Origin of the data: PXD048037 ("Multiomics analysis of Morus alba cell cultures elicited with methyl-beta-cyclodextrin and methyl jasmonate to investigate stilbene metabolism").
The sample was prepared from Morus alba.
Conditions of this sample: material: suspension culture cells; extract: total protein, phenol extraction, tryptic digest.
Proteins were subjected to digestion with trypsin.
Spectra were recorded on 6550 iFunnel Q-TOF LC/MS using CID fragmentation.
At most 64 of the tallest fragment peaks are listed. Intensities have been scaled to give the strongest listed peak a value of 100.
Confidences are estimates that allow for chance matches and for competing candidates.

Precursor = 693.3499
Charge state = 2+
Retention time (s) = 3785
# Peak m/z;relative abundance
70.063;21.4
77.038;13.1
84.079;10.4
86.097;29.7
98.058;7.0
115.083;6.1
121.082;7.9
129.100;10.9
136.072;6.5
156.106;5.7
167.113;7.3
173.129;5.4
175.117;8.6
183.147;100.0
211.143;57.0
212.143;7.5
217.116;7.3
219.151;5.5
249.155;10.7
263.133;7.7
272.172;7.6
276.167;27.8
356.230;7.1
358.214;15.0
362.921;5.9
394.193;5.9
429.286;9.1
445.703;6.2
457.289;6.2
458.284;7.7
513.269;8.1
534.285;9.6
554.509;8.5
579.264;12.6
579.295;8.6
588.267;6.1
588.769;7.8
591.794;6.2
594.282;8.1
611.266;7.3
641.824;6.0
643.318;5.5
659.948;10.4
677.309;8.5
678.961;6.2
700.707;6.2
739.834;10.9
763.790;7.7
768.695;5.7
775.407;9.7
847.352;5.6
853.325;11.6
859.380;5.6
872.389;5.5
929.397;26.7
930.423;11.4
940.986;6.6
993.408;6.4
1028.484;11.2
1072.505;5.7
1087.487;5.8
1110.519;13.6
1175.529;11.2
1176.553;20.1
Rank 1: PIFVGNFGYDTR
Confidence in the match: 0.99
Formula: C65H92N16O18; Monoisotopic mass: 1384.6776 Da; Precursor error: +5.6 ppm; Source protein: Arginine/serine-rich-splicing factor RSP31 (L484_023468, W9S2E8); Protein positions: 3-14; Precursor neutral mass: 1384.685 Da
What each peak is: 183.147 (a2) | 211.143 (b2) | 86.097 (imm L/I) | 276.167 (y2) | 929.397 (y8) | 70.063 (imm P) | 358.214 (b3) | 1110.519 (b10) | 579.264 (y10-H2O²⁺) | 1175.529 (y10) | 1028.484 (y9) | 775.407 (b7) | 429.286 (a4) | 175.117 (y1) | 588.769 (y10²⁺ M+1) | 611.266 (y5) | 136.072 (imm Y) | 457.289 (b4) | 588.267 (y10²⁺) | 872.389 (y7)